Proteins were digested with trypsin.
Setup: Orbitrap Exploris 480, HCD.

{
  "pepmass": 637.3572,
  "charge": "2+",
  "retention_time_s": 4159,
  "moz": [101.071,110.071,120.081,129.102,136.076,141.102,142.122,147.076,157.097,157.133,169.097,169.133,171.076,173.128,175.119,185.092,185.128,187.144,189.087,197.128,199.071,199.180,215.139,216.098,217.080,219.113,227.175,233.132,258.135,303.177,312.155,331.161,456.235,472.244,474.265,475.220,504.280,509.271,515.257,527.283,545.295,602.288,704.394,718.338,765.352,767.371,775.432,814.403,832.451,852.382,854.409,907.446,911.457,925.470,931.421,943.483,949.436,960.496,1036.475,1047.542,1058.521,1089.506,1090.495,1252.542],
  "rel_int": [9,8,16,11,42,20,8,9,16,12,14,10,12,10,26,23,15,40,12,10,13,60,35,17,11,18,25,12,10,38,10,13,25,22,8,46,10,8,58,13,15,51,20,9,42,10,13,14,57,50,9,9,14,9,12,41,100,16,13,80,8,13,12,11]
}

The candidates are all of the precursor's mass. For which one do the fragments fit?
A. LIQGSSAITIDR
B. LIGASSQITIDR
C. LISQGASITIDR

Selected: C, LISQGASITIDR. Count of matched b and y ions: 5 for A, 5 for B and 7 for C.

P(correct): 0.99
Annotation: 1047.542 is y(10) | 199.180 is a(2) | 832.451 is y(8) | 943.483 is y(9)-17 | 175.119 is y(1) | 227.175 is b(2) | 472.244 is y(9)-17(2+) | 704.394 is y(6) | 216.098 is internal-GAS | 775.432 is y(7) | 504.280 is y(4) | 101.071 is imm. Q
Likely also present: LTSTAAIDTSPSYSPDGAR (3+, m/z 637.31): 215.139 is b(2) | 303.177 is y(3) | 515.257 is y(5) | 545.295 is b(6) | 602.288 is y(6) | 765.352 is y(7) | 852.382 is y(8) | 949.436 is y(9) | 1036.475 is y(10) | 1252.542 is y(12)